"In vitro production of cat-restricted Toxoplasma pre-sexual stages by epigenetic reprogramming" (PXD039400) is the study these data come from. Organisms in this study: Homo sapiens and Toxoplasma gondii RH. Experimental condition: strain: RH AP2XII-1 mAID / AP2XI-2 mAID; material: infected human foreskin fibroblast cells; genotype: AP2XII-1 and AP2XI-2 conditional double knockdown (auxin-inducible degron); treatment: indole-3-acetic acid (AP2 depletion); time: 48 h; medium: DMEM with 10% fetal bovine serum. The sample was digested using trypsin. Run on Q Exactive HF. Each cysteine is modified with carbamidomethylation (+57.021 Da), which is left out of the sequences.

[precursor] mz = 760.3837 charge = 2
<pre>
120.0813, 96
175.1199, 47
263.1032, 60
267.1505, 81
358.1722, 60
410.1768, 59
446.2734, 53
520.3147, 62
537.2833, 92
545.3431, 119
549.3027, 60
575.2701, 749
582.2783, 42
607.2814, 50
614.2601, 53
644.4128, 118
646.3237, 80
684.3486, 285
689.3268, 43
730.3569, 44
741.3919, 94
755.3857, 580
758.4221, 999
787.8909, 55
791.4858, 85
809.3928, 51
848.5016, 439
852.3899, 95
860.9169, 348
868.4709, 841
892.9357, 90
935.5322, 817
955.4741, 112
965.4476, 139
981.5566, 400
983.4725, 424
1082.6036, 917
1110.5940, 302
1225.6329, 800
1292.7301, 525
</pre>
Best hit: FFDELLAFAQYR, almost certain, 99%
Modifications: none
Error: +1.4 ppm
Matched intensity: 39%
Cleavages seen: 8 of 11
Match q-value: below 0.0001
Protein: Putative vacuolar protein sorting 16 (BN1205_011820, V4Z7C1)
Residues: 833-844
Order taken from the database: A9-Y11
Labelled peaks:
y7 868.47
y10 1225.63
y6 755.39
b8 983.47
y8 981.56
y9 1110.59
y5 684.35
F immonium 120.08
y4 537.28
a2 267.15
b3 410.18
y1 175.12
Probably co-isolated: THPVM[Oxidation]NSSLPLFSGFVVSAIR (3+, m/z 759.07): y4 446.27, y5 545.34, y6 644.41, y7 791.49, y8 848.50, y9 935.53, y10 1082.60